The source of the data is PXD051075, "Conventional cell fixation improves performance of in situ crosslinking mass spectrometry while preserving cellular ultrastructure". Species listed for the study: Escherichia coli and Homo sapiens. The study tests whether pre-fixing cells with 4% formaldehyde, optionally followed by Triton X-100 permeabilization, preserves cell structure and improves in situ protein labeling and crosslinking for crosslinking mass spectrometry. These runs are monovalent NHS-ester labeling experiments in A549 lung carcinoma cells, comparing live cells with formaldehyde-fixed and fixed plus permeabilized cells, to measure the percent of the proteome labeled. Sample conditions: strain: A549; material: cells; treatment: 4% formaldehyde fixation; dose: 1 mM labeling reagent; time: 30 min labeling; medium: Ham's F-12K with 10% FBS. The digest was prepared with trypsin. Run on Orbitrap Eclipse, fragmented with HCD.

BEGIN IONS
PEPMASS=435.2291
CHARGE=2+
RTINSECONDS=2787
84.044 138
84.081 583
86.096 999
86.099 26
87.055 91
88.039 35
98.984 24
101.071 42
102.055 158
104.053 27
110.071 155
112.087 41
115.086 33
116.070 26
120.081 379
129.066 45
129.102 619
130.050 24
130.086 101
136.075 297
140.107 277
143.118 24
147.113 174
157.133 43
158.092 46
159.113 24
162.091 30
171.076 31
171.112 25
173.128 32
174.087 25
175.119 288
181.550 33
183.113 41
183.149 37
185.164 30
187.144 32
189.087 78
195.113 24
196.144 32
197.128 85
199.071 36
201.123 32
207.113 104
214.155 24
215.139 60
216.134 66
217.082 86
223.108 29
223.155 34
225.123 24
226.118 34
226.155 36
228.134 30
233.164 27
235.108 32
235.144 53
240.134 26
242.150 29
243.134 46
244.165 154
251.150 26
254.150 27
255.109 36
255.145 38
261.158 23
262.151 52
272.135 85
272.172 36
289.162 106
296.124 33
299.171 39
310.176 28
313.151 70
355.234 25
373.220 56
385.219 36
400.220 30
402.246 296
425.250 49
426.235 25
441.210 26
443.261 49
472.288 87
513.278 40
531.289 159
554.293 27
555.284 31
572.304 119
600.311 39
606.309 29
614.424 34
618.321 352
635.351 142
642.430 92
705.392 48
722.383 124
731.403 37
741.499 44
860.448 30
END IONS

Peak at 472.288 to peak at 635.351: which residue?
The interval measures 163.063 and matches tyrosine (Y), residue mass 163.063.

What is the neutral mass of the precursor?
Taking the proton mass 1.00728 off the m/z and then multiplying by 2 gives 868.444 Da.

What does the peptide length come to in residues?
7 residues long.

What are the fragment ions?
{"imm(R-NH3)": 112.09, "imm(F)": 120.08, "imm(Y)": 136.08, "y1-NH3": 158.09, "y1": 175.12, "a2": 207.11, "y4-NH3(2+)": 228.13, "b2": 235.11, "y2-NH3": 255.15, "y2": 272.17, "y3": 373.22, "y4": 472.29, "y5-NH3": 618.32, "y5": 635.35, "y6": 722.38}

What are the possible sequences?
FSYVTPR
How sure: 0.99
Likely also present: NSKIEISELNR (3+, m/z 434.91): y2 289.16, y3 402.25, b4 443.26, y4 531.29, b5 572.30, y6 731.40, y7 860.45